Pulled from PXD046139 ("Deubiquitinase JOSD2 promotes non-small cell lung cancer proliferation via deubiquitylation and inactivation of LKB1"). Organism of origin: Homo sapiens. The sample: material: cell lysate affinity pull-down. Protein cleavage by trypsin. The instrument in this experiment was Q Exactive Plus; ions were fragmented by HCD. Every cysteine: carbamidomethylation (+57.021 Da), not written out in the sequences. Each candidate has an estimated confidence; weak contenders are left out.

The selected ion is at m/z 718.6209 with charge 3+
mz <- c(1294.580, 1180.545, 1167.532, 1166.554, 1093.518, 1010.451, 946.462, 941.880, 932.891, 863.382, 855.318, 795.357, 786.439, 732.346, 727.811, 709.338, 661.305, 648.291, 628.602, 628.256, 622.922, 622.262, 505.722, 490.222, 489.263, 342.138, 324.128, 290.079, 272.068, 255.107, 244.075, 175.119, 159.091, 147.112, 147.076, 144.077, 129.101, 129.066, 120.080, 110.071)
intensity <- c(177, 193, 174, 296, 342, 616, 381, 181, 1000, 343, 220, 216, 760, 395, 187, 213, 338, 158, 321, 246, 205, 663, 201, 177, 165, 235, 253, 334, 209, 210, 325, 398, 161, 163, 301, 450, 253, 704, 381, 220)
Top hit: ECPSD(-h2o)ECGAGVFMASHFDR
Conf.: outside chance
Other possibilities: ECPS(-h2o)DECGAGVFMASHFDR - outside chance; ECPSDE(-h2o)CGAGVFMASHFDR - outside chance
Positional isomers that this scan does not fully resolve.
Protein match: Ubiquitin-ribosomal protein eS31 fusion protein (RPS27A, P62979); Position in protein: 120-138
Labelled peaks (top candidate): 110.071 -> imm H | 120.080 -> imm F | 175.119 -> y1 | 272.068 -> b2-H2O | 290.079 -> b2 | 505.722 -> y8++ | 622.262 -> y17+++ | 661.305 -> y5 | 727.811 -> y13++ | 732.346 -> y6 | 863.382 -> y7 | 932.891 -> y17++ | 1010.451 -> y8 | 1166.554 -> y10 | 1294.580 -> y12